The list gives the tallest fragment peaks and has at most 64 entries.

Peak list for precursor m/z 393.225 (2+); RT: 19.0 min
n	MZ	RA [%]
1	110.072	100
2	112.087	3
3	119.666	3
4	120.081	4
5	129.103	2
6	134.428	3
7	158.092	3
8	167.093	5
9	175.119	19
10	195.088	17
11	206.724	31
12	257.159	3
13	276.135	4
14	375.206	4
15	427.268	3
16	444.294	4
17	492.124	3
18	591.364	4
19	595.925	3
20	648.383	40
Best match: HGFAVVR
Chance of being right: 99%
Modifications: none
Matched intensity: 83%
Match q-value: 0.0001
Residues the ladder does not order: A4-V6
Fragment ions:
immonium H	110.072
immonium R-NH3	112.087
immonium F	120.081
y1-NH3	158.092
a2	167.093
y1	175.119
b2	195.088
y2-NH3	257.159
int GFA	276.135
int GFAV	375.206
y4-NH3	427.268
y4	444.294
y5	591.364
y6	648.383

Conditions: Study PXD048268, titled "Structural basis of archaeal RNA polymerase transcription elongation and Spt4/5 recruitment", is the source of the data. This one is from Pyrococcus furiosus. The sample: material: His-tag affinity eluate from cell lysate; genotype: His-tagged rpoD (RNA polymerase subunit D); treatment: pulldown bait: His-tagged RNA polymerase; time: 12 hours growth; medium: half-strength SME with yeast extract, peptone, pyruvate; setting: 95 °C, anaerobic. Protein digestion was performed with trypsin. Instrument = Q Exactive HF.